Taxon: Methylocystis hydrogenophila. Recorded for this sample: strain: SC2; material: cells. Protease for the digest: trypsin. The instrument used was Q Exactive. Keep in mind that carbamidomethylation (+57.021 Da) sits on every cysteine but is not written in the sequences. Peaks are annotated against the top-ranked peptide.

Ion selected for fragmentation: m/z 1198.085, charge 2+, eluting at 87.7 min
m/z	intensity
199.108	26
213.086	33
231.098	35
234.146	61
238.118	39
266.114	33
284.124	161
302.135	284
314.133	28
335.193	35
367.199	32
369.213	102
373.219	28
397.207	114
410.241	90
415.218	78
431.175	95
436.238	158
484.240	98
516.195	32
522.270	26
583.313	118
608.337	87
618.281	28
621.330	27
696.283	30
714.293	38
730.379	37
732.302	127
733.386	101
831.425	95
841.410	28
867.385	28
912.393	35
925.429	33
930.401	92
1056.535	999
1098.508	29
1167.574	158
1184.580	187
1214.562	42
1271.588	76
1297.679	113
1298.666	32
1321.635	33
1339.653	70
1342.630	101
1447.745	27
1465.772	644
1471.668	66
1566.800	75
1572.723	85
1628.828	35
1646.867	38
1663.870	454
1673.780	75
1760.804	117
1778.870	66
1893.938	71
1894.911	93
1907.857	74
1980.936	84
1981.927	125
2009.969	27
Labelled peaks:
1056.535 y9
1465.772 y13
1663.870 y15
302.135 b3
1184.580 y10
284.124 b3-H2O
436.238 y4
1167.574 y10-NH3
732.302 b7
1981.927 y18 13C
583.313 y5
397.207 b4-H2O
1297.679 y11
733.386 y13++
484.240 b5-H2O
831.425 y7
431.175 internal LSDD
930.401 b9
410.241 internal PALQ
608.337 internal PTPALQ
1980.936 y18
415.218 b4
1566.800 y14
1893.938 y17
1339.653 b13
1778.870 y16
234.146 y2
714.293 b7-H2O
1646.867 y15-NH3
730.379 y6
912.393 b9-H2O
335.193 y3
231.098 b2
1321.635 b13-H2O
213.086 b2-H2O
367.199 internal PTPA
1098.508 b11
314.133 internal DPT
1447.745 y13-H2O
199.108 internal PT
Call: ETALSDDPTPALQPQTFFTTSK
P(correct): 99%
PTMs: none
Calculated monoisotopic mass: 2394.1591 Da
Intensity explained: 81%
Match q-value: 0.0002
Neutral mass: 2394.155 Da